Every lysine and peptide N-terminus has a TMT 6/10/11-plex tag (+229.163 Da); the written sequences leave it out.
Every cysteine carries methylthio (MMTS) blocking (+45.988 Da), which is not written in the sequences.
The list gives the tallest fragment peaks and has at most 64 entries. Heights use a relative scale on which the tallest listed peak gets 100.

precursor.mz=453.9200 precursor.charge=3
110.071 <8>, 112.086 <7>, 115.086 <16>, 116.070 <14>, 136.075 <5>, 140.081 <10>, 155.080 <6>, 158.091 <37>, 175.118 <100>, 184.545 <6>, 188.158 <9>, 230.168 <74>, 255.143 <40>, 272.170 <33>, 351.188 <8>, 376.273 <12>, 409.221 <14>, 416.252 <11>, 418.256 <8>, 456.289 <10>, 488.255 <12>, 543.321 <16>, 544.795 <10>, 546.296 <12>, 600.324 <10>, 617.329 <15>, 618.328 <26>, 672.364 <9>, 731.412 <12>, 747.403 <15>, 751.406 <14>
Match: RGSSAESALPR
Est. probability: 0.99
Mass error: -6.4 ppm; Intensity explained: 64%; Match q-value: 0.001; Stretches of unproven order: R1-A5
Annotated peaks: 112.09 -> imm(R-NH3), 158.09 -> y1-NH3, 175.12 -> y1, 230.17 -> cleaved tag, 255.14 -> y2-NH3, 272.17 -> y2, 409.22 -> b6^2, 456.29 -> y4, 488.26 -> b8^2, 543.32 -> y5, 544.80 -> b9^2, 600.32 -> b4-NH3, 672.36 -> y6

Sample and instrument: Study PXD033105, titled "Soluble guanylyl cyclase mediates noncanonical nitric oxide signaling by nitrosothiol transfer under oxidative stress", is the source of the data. Organisms in this study: Mus musculus and Rattus norvegicus. Proteins were subjected to digestion with trypsin. Analysis was carried out on Q Exactive HF.